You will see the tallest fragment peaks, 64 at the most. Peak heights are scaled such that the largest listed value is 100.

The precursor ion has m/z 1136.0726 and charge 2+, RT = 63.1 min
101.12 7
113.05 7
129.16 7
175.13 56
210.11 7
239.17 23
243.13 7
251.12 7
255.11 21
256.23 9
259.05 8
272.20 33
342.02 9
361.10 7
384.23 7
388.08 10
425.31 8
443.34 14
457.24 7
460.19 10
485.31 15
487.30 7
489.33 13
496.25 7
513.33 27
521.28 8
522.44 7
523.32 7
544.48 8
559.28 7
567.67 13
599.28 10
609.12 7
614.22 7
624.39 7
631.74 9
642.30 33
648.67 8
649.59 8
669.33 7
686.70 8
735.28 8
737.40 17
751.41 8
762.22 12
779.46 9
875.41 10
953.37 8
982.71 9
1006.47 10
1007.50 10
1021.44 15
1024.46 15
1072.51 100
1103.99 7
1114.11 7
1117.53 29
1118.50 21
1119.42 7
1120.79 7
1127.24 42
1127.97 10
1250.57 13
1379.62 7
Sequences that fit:
* VRQEEHIELIASENYTSPR [secure]
Formula: C97H155N29O34
Share of listed intensity explained: 53%
Backbone bonds with an ion: 12 of 18
Neutral mass: 2270.131 Da
Explained peaks: y1+ = 175.13, y2+ = 272.20, y4+ = 460.19, y6+ = 737.40, y8+ = 953.37, y9+ = 1024.46, y11+ = 1250.57, y12+ = 1379.62, b3+ = 384.23, b4+ = 513.33, b5+ = 642.30, b6+ = 779.46, b8+ = 1021.44, y2-NH3+ = 255.11, y9-H2O+ = 1006.47, b2-NH3+ = 239.17, b4-NH3+ = 496.25, b5-H2O+ = 624.39, b6-NH3+ = 762.22, b7-NH3+ = 875.41, b9-NH3+ = 1117.53, a4+ = 485.31, a5+ = 614.22, a6+ = 751.41, p-H2O++ = 1127.24, b9-NH3+ 13C = 1118.50

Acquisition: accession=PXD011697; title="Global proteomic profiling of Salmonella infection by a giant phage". The material is from Salmonella phage SPN3US. Sample conditions: material: cells; medium: M9CA medium with glucose. The peptides result from digestion with trypsin. Tandem mass spectra were obtained on Orbitrap Fusion Lumos. Fragment m/z values are accurate only to about 0.5.